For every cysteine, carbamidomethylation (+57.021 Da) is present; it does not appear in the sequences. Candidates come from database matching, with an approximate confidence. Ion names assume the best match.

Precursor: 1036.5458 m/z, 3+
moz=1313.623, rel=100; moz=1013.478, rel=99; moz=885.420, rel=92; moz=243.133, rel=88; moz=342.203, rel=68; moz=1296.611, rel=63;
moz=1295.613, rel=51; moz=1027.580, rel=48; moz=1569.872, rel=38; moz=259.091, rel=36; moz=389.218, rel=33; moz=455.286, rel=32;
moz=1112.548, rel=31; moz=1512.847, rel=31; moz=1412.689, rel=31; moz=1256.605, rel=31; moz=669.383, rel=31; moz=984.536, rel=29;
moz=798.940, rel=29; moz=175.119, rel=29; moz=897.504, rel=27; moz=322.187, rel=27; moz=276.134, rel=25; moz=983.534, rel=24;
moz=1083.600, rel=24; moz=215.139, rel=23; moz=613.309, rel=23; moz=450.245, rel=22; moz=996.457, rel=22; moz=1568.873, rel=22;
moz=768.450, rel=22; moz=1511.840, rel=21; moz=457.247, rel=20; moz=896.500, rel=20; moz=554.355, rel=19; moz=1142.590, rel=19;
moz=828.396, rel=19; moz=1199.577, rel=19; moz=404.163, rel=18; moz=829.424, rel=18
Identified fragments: 1313.62 (y12+), 1013.48 (y8+), 885.42 (y7+), 243.13 (b2+), 342.20 (b3+), 1296.61 (y12-H2O+ isotope), 1295.61 (y12-H2O+), 455.29 (b4+), 1112.55 (y9+), 1412.69 (y13+), 1256.61 (y11+), 669.38 (b6+), 798.94 (b14++), 175.12 (y1+), 322.19 (y2+), 276.13 (internal QF), 215.14 (a2+), 613.31 (y4+), 450.25 (y3+), 996.46 (y8-NH3+), 768.45 (b7+), 554.36 (b5+), 828.40 (y6+), 1199.58 (y10+)
Peptide candidates:
1. IEVLVDVLEKTELDVVGGSVQGNTYQFR 99%
Formula: C138H223N35O46
Mass error: -1.0 ppm
Bond coverage: 19 of 27
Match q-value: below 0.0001
Protein match: Beta-1,4 N-acetylgalactosaminyltransferase 2 (B4galnt2, Q09199)
Protein positions: 355-382
Taxon: Mus musculus
Measured neutral mass: 3106.616 Da

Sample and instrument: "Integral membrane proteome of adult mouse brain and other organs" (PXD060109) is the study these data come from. Derived from Mus musculus. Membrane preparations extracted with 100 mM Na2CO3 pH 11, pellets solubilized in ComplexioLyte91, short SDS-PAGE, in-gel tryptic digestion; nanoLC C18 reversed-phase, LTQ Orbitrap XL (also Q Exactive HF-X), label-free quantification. Recorded for this sample: genotype: wild type; material: intestine; extract: integral membrane fraction (carbonate-extracted); time: adult. Enzyme used for proteolysis: trypsin.